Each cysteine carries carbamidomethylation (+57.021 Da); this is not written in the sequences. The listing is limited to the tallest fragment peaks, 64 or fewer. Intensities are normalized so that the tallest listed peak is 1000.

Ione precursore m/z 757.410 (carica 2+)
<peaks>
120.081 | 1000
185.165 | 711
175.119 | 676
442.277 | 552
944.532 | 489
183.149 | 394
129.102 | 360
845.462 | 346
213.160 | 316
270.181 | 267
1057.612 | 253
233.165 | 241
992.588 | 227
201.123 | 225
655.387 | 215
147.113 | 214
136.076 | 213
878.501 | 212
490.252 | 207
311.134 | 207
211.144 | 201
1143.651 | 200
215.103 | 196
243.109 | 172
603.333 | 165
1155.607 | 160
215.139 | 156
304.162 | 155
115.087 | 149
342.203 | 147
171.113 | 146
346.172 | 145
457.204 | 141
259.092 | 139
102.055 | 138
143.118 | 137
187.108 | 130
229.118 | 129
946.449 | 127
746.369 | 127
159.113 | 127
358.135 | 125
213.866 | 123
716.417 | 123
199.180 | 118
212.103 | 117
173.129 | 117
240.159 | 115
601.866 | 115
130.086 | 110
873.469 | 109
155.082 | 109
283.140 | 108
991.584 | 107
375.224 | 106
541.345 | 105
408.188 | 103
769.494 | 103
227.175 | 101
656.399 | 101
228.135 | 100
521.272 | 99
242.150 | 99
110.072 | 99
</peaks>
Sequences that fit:
  VDNQLVEIIDVEK, probability 0.99
Mods: none | Molecular formula: C66H112N16O24 | Calculated mass: 1512.8035 Da | Matched intensity: 27% | Bonds covered: 9 of 12 | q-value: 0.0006 | Precursor neutral mass: 1512.805 Da
Marked peaks:
mz,ion
147.113,y(1) +K
375.224,y(3) +VE
490.252,y(4) +D
603.333,y(5) +I
716.417,y(6) +I
845.462,y(7) +E
944.532,y(8) +V
1057.612,y(9) +L
215.103,b(2) +VD
457.204,b(4) +NQ
129.102,y(1)-H2O
130.086,y(1)-NH3
311.134,b(3)-H2O
187.108,a(2)
342.203,internal LVE
358.135,internal DNQ
102.055,immonium E

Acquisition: The protease used was trypsin. Mass spectrometer used: Q Exactive HF.